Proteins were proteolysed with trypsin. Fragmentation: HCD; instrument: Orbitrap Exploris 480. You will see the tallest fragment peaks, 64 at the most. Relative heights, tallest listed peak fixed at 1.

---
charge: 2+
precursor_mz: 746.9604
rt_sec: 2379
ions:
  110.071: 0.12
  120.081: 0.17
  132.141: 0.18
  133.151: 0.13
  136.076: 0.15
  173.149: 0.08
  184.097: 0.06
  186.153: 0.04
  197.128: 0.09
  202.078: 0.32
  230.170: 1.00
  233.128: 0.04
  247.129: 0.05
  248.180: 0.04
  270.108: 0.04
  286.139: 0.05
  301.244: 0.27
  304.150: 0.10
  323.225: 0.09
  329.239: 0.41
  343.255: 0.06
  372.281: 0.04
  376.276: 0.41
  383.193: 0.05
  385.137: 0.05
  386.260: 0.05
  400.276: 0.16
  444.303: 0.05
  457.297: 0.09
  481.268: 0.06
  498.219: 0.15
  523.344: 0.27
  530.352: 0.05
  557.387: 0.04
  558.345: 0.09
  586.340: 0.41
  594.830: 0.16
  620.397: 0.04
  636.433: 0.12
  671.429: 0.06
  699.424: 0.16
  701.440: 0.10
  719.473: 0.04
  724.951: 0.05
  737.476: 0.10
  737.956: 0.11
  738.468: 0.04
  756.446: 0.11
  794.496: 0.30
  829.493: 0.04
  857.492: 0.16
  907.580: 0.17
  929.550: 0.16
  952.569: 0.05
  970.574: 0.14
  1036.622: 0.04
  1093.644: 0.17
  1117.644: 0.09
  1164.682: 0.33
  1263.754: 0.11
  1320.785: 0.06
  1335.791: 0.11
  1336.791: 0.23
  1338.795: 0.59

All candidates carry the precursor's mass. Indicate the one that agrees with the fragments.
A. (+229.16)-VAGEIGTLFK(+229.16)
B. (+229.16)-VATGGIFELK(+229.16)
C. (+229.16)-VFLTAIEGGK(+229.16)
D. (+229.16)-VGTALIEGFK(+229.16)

Select A ((+229.16)-VAGEIGTLFK(+229.16)).

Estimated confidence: 99%
Ions assigned: Imm-F (120.081), cleaved tag (230.170), a1 (301.244), b1 (329.239), a2 (372.281), y1 (376.276), b2 (400.276), b3 (457.297), y2 (523.344), a4 (558.345), b4 (586.340), y3 (636.433), a5 (671.429), b5 (699.424), y4 (737.476), p-H2O^2 (737.956), b6 (756.446), y5 (794.496), a7 (829.493), b7 (857.492), y6 (907.580), b8-H2O (952.569), b8 (970.574), y7 (1036.622), y8 (1093.644), b9 (1117.644), y9 (1164.682)